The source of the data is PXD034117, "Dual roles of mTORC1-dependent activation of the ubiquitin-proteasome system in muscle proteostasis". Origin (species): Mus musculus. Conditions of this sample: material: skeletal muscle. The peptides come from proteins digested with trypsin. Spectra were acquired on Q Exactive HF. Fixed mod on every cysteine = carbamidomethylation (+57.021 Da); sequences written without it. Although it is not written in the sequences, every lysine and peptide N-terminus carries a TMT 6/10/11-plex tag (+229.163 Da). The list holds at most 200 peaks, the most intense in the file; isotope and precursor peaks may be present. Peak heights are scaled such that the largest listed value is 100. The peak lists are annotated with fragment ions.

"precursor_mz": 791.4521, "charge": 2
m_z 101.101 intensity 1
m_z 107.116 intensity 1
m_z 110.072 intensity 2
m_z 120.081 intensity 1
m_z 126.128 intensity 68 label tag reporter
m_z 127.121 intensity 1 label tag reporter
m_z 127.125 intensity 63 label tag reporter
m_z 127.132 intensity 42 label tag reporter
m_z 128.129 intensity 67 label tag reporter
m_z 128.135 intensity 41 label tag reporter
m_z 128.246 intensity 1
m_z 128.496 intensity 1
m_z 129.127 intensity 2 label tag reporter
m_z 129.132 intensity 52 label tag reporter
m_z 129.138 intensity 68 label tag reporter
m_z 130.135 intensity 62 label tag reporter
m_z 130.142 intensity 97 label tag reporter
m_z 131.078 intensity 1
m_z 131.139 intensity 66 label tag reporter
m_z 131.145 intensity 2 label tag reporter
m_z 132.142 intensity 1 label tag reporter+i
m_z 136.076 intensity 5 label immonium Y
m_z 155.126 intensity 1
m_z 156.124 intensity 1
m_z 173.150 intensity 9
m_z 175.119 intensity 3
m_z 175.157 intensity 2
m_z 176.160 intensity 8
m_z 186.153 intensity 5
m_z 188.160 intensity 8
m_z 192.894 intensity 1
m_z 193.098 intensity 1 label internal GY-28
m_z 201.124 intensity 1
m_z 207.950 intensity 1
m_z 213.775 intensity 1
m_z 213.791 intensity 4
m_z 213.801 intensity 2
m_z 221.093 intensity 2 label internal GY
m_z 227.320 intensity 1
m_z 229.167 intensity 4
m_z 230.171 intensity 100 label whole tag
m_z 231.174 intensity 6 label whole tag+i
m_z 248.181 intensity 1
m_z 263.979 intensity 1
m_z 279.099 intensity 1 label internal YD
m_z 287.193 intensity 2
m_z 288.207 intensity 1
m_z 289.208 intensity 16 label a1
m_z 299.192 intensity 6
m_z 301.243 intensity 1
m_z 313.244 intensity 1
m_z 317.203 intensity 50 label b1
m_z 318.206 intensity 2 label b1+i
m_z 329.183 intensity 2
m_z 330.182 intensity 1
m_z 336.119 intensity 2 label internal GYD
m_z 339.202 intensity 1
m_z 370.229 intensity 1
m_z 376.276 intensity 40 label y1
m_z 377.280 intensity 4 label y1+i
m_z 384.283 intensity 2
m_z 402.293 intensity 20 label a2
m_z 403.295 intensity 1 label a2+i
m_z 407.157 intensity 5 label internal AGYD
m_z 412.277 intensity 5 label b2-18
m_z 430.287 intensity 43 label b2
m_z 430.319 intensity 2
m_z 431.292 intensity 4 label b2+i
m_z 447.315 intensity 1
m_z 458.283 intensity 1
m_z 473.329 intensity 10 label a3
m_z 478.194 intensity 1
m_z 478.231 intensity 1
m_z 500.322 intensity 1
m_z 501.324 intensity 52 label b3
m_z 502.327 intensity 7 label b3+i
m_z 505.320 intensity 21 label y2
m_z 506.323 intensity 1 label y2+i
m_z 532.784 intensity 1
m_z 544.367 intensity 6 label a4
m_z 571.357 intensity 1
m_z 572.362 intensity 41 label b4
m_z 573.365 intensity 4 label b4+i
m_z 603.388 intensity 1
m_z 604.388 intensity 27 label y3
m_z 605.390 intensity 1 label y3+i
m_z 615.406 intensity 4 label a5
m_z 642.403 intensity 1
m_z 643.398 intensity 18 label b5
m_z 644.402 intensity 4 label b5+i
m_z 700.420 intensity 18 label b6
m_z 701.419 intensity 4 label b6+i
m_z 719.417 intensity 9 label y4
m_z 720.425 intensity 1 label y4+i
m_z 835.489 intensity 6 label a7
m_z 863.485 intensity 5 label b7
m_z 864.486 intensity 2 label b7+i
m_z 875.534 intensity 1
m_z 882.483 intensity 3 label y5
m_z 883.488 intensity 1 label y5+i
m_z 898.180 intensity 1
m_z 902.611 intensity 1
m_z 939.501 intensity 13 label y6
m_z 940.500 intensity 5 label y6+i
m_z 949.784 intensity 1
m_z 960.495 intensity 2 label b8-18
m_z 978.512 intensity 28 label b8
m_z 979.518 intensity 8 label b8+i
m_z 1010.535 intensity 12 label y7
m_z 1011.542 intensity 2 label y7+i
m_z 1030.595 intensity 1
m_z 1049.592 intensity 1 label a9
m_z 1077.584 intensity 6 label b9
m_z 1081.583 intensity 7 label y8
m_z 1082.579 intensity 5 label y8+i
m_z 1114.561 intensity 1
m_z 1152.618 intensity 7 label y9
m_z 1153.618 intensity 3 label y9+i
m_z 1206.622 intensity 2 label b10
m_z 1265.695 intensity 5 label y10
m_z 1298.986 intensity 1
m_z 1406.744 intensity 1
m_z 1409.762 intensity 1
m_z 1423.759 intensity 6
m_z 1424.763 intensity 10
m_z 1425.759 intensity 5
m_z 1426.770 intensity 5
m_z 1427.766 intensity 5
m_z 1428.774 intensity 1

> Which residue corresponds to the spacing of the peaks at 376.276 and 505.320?
The residue matching the gap of 129.044 is glutamate (E), residue mass 129.043.

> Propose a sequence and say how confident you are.
SLAAAGYDVEK, probability 99%

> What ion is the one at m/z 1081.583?
That's y8 at m/z 1081.583, in other words the last 8 residues (AAGYDVEK), charge 1+.

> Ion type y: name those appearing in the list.
y1, y2, y3, y4, y5, y6, y7, y8, y9 and y10.

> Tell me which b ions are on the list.
b1, b2, b3, b4, b5, b6, b7, b8, b9 and b10.